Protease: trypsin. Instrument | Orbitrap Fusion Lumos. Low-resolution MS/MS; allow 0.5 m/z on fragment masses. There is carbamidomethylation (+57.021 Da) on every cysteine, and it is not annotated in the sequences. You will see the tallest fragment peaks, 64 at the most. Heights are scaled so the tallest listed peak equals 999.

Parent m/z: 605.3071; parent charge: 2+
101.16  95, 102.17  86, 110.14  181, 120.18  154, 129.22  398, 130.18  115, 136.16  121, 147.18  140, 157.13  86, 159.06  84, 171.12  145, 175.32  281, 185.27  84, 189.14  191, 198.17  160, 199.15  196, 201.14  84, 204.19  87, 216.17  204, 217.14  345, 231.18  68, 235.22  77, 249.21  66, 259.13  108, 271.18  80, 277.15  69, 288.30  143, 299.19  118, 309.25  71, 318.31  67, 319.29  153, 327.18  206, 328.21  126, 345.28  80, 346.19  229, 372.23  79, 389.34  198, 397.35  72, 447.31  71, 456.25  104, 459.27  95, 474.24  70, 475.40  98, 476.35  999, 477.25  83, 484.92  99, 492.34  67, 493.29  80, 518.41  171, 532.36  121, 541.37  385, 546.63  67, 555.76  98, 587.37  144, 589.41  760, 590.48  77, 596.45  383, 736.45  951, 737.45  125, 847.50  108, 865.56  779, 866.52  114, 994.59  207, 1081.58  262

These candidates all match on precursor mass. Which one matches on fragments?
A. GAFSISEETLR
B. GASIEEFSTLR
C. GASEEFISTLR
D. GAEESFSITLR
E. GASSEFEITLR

Select C (GASEEFISTLR).

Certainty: 99%
Fragment annotation: 175.32 y1, 288.30 y2, 389.34 y3, 476.35 y4, 589.41 y5, 736.45 y6, 865.56 y7, 994.59 y8, 1081.58 y9, 541.37 y9++, 129.22 b2, 216.17 b3, 345.28 b4, 474.24 b5, 157.13 y1-H2O, 271.18 y2-NH3, 372.23 y3-NH3, 847.50 y7-H2O, 198.17 b3-H2O, 327.18 b4-H2O, 456.25 b5-H2O, 101.16 a2, 596.45 prec-H2O++, 120.18 immonium F, 477.25 y4 M+1, 590.48 y5 M+1, 737.45 y6 M+1, 866.52 y7 M+1